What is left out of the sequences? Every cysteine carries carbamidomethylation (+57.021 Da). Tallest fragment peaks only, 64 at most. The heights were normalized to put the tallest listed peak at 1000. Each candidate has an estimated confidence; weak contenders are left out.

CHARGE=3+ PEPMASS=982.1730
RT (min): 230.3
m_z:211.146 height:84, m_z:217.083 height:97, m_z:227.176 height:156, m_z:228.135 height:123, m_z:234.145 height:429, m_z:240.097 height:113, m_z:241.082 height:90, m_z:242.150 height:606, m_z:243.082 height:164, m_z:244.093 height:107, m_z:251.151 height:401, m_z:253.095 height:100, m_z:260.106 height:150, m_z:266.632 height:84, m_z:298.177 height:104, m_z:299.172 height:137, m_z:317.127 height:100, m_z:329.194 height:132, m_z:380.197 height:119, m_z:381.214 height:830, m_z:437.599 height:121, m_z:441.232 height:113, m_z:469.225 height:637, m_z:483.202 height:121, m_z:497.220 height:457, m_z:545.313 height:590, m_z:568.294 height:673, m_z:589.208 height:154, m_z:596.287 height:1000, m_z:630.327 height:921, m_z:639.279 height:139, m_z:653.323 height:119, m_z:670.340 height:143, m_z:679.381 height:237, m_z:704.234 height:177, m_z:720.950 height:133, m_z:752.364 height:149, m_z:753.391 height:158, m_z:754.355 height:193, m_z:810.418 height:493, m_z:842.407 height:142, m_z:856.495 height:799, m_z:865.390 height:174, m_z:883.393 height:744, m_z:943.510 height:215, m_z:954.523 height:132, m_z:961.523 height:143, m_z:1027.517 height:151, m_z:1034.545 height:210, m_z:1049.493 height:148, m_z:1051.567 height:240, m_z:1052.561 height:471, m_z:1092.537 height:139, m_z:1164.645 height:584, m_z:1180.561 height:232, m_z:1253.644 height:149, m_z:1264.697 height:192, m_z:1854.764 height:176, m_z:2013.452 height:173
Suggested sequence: LMDHVGTEPSIKEDQVIQLMNAIFSK as its M+1 isotope, 0.90
Modified residues: none | Chemical formula: C129H211N33O41S2 | Theoretical neutral mass: 2942.4882 Da | Backbone bonds with an ion: 11 of 25 | Neutral mass: 2943.497 Da (M+1 peak) | Stretches of unproven order: L1-H4, G6-T7, P9-I11, K12-V16, Q18-L19, N21-I23, S25-K26
Marked peaks: 596.287 is b5; 381.214 is y3; 883.393 is b8; 568.294 is a5; 469.225 is a4; 1164.645 is y10; 810.418 is y7; 1052.561 is y9 13C; 497.220 is b4; 234.145 is y2; 1051.567 is y9; 679.381 is y6; 1180.561 is b11; 1034.545 is y9-NH3; 754.355 is b7; 865.390 is b8-H2O; 670.340 is internal PSIKED; 299.172 is internal NAI; 483.202 is internal MDHV; 298.177 is internal PSI; 317.127 is internal MNA

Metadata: Sample species: Homo sapiens. Colon mucosal biopsies from gastrointestinal healthy rheumatoid arthritis patients were analysed by label-free proteomics to look for inflammatory bowel disease-related changes. This submission holds only the 11 rheumatoid arthritis patients, each biopsy run in technical triplicate; ulcerative colitis and control samples were deposited separately. Sample details: material: colon mucosa biopsy; clinical group: rheumatoid arthritis, gastrointestinal healthy; method: label-free LC-MS/MS, Q Exactive Plus, positive DDA. The peptides come from proteins digested with trypsin. Fragmentation by HCD.